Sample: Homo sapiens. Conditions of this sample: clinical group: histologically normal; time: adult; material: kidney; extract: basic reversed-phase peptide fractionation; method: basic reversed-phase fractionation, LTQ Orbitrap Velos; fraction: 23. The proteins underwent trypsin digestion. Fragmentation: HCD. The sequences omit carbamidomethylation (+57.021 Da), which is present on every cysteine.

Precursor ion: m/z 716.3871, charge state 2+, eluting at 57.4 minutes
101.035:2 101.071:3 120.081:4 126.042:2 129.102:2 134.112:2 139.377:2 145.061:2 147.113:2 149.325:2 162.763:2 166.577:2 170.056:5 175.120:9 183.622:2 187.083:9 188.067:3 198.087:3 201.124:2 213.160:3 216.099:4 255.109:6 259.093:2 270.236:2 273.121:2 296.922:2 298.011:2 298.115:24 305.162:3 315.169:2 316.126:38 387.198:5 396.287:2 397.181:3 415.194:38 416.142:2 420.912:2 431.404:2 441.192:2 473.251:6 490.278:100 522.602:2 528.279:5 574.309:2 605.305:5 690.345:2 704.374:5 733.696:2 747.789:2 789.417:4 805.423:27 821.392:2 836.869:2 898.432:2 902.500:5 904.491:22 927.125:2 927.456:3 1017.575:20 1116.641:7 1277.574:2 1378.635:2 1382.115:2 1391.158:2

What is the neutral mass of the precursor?
The m/z less the proton mass (1.00728), all multiplied by 2, is 1430.760 Da.

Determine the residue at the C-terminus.
It is arginine (R).

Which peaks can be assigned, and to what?
175.120 y1 | 490.278 y4 | 605.305 y5 | 704.374 y6 | 805.423 y7 | 904.491 y8 | 1017.575 y9 | 1116.641 y10 | 101.035 b1 | 188.067 b2 | 316.126 b3 | 415.194 b4 | 528.279 b5 | 305.162 y2-NH3 | 473.251 y4-NH3 | 170.056 b2-H2O | 298.115 b3-H2O | 397.181 b4-H2O | 387.198 a4 | 198.087 SQ-H2O internal | 201.124 VT internal | 213.160 VL internal | 216.099 SQ internal | 315.169 SQV internal | 101.071 Imm-Q | 120.081 Imm-F

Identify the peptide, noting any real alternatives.
[Carbamyl]-GSQVLVTVDPAFR (very strong)